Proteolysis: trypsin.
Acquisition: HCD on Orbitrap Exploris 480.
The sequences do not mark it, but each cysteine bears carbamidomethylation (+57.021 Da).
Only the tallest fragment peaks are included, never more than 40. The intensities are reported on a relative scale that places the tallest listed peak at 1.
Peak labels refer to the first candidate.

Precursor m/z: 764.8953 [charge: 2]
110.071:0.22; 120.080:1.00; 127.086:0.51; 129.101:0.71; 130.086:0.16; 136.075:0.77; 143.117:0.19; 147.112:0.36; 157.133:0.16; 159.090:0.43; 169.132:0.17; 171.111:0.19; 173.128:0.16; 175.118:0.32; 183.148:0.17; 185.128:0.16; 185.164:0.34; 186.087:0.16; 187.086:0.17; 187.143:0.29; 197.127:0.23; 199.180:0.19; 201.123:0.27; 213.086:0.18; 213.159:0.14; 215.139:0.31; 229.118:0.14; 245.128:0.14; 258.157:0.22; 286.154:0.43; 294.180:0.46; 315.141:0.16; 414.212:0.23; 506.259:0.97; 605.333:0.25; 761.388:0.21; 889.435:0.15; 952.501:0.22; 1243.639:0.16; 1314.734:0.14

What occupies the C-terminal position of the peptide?
The residue is lysine (K).

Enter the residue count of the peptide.
12 residues long.

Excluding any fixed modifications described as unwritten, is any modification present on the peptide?
The answer is no.

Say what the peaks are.
- immonium F, 120.080
- y1-H2O, 129.101
- y1-NH3, 130.086
- immonium Y, 136.075
- y1, 147.112
- immonium W, 159.090
- internal VP-CO, 169.132
- internal TV-CO, 173.128
- internal VP, 197.127
- internal TV, 201.123
- internal PD, 213.086
- a2, 258.157
- b2, 286.154
- y2, 294.180
- b3, 414.212
- y4, 506.259
- y5, 605.333
- y8, 952.501
- y10, 1243.639

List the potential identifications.
1) VWQYFTVVPDFK, probability 0.99